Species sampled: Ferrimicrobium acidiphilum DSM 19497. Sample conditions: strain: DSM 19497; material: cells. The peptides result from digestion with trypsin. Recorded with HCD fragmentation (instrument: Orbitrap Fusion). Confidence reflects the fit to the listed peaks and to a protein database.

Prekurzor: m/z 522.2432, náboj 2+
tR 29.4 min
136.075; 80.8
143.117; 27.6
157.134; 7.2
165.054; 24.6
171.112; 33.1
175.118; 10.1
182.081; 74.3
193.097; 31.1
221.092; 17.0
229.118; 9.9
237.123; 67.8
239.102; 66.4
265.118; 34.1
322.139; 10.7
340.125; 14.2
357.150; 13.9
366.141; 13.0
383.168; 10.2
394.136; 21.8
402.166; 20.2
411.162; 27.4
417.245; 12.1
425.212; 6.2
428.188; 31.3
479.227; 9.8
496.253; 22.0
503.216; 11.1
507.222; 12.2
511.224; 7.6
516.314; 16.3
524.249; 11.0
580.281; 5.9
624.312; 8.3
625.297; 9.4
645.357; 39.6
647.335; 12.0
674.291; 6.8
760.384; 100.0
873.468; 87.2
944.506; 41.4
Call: AGNNAITYGY
Conf.: 0.99
Mass error: -0.1 ppm; Share of listed intensity explained: 37%; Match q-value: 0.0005; Measured neutral mass: 1042.472 Da; Residues the ladder does not order: A1-N4
Interpreted peaks: Imm-Y = 136.075; y(1)+ = 182.081; y(2)+ = 239.102; b(5)+ = 428.188; b(5)-NH3+ = 411.162; y(3)+ = 402.166; y(2)-H2O+ = 221.092; b(4)-NH3+ = 340.125; b(4)+ = 357.150; y(4)+ = 503.216; b(6)-NH3+ = 524.249; int(TYG) = 322.139; b(7)-NH3+ = 625.297; b(7)-H2O+ = 624.312